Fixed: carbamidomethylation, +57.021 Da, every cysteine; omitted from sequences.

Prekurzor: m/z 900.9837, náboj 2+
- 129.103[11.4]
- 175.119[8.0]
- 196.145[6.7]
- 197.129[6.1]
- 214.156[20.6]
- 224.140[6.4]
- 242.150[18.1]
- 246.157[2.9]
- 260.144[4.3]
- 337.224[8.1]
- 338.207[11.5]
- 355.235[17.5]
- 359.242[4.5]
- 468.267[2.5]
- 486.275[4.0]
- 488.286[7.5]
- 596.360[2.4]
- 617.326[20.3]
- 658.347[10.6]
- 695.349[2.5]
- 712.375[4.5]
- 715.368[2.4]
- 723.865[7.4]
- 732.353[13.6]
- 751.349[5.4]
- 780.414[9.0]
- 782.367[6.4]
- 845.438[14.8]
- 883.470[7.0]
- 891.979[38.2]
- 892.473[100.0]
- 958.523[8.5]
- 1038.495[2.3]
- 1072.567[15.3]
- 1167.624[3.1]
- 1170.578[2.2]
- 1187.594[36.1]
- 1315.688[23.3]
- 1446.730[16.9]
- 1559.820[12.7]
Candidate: QILMKDNLIDEELAR (99%)
PTMs: none
Formula: C77H133N21O26S
Matched intensity: 89%
From protein: Cyclic nucleotide-gated channel alpha-3 (CNGA3, Q16281)
Residues: 604-618
Organism: Homo sapiens
Measured neutral mass: 1799.953 Da
Order not shown by the fragments: Q1-I2
Annotation: y1 175.119, a2 214.156, b2-H2O 224.140, b2 242.150, y2 246.157, int(MK) 260.144, b3-H2O 337.224, b3-NH3 338.207, b3 355.235, y3 359.242, b4-H2O 468.267, b4 486.275, y4 488.286, b5-H2O 596.360, y5 617.326, y11^2 658.347, b6-NH3 712.375, y12^2 723.865, y6 732.353, y13^2 780.414, y7 845.438, precursor-H2O^2 891.979, precursor-NH3^2 892.473, y8 958.523, y9 1072.567, y10-NH3 1170.578, y10 1187.594, y11 1315.688, y12 1446.730, y13 1559.820

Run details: The specimen is from Homo sapiens. For digestion, trypsin was used. The fragmentation method was HCD.